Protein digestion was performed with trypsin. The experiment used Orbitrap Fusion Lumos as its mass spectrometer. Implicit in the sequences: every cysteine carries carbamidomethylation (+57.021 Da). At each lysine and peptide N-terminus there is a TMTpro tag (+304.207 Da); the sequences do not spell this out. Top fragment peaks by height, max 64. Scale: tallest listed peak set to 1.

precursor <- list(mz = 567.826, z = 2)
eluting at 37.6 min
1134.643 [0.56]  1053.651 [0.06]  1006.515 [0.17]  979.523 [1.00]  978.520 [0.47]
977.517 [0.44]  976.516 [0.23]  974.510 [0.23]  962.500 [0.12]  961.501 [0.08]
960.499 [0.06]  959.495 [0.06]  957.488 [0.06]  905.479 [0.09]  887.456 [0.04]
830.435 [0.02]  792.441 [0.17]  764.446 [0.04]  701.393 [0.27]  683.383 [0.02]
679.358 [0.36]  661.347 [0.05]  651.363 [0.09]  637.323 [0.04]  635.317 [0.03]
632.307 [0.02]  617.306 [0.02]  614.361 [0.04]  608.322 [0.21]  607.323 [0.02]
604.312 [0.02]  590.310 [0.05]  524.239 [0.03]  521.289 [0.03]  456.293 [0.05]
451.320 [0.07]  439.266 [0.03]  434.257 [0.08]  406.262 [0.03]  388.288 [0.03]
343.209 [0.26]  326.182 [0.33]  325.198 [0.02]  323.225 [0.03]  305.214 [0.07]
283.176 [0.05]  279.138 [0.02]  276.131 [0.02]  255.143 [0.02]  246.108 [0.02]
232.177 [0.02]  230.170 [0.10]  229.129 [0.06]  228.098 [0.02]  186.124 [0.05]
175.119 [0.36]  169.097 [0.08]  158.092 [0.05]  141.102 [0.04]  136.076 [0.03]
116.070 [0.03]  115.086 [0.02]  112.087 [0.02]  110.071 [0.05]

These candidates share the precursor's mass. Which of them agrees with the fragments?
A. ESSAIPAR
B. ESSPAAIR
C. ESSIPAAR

Which one? A, ESSAIPAR. Matched b and y ions by option: 10 for A, 6 for B and 6 for C.

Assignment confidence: high
Assignments: {"imm R-NH3": 112.087, "y1-NH3": 158.092, "y1": 175.119, "internal SSA-H2O": 228.098, "y2-NH3": 229.129, "internal SSA": 246.108, "tag ion": 305.214, "y3-H2O": 325.198, "y3-NH3": 326.182, "y3": 343.209, "a1": 406.262, "b1": 434.257, "y4-NH3": 439.266, "y4": 456.293, "b2": 521.289, "b3-H2O": 590.310, "b3": 608.322, "y6": 614.361, "a4": 651.363, "b4-H2O": 661.347, "b4": 679.358, "y7-H2O": 683.383, "y7": 701.393, "a5": 764.446, "b5": 792.441, "precursor": 1134.643}